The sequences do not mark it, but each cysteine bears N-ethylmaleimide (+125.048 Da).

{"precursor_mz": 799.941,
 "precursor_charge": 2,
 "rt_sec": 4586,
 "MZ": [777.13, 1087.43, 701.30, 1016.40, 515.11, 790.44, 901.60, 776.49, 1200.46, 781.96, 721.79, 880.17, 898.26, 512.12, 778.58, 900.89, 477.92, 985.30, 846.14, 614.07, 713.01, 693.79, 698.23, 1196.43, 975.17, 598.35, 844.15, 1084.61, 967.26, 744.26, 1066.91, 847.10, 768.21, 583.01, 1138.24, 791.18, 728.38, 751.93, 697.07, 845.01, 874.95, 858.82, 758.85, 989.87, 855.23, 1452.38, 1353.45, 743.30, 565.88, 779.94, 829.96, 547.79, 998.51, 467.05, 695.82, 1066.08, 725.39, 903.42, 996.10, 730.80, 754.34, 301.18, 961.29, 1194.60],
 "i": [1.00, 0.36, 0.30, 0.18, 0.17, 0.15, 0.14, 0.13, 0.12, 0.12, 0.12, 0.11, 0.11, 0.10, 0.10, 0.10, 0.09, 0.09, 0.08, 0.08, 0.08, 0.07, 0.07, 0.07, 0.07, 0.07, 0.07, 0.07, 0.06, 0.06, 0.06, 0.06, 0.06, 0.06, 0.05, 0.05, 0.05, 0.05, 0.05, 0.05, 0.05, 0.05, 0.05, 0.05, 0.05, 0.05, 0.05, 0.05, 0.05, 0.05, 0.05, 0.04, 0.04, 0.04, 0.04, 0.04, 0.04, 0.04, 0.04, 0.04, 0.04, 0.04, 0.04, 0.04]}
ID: GVNQLADTVSVTLGPK (confidence 99%)
Matched intensity: 30%
Bond coverage: 8 of 15
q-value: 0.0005
Observed mass: 1597.867 Da
Order taken from the database: G1-V2, N3-Q4, T8-V9, T12-K16
Ions assigned: b(5) 512.12 | y(5) 515.11 | b(7) 698.23 | y(7) 701.30 | y(14)(2+) 721.79 | b(9)-H2O 880.17 | b(9) 898.26 | b(10)-H2O 967.26 | b(10) 985.30 | y(10) 1016.40 | y(11) 1087.43 | y(12) 1200.46

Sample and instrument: Protein cleavage by trypsin. Spectra were acquired by CID fragmentation; the instrument was Orbitrap Fusion Lumos. Low-resolution MS/MS; allow 0.5 m/z on fragment masses.